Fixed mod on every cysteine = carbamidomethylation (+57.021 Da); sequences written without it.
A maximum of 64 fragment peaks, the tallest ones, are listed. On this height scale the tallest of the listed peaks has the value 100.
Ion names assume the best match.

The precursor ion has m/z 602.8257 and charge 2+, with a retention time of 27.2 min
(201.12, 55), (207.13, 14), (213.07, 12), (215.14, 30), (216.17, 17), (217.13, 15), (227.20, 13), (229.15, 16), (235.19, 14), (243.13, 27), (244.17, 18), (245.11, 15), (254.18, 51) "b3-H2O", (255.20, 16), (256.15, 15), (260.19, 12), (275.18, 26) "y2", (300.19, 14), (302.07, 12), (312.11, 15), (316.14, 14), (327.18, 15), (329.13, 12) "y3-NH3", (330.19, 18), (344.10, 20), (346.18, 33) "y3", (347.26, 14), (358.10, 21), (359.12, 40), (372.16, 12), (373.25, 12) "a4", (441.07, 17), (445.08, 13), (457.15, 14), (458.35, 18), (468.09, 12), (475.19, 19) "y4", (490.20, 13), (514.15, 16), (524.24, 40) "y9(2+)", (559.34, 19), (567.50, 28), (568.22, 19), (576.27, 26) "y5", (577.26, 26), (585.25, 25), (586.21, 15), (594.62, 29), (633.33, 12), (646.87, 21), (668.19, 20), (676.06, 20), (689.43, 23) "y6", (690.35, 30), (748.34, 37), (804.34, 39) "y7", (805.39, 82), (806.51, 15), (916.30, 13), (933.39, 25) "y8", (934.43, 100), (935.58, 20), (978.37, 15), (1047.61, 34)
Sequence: ASLEDLTEAKK, 0.99
Mods: none | Elemental formula: C51H89N13O20 | Monoisotopic mass: 1203.6347 Da | Error: +1.8 ppm | Matched intensity: 21% | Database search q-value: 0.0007 | From protein: Iron uptake system component EfeM (efeM, P39596) | Protein positions: 128-138 | Taxon: Bacillus subtilis

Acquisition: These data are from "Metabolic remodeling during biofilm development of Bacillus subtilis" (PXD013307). Source organism: Bacillus subtilis subsp. subtilis NCIB 3610 = ATCC 6051 = DSM 10. Experimental condition: strain: NCIB 3610; material: pellicle biofilm cells; time: 28 h. Cleaved with trypsin. Fragmentation technique: HCD. Fragment m/z values are accurate only to about 0.5.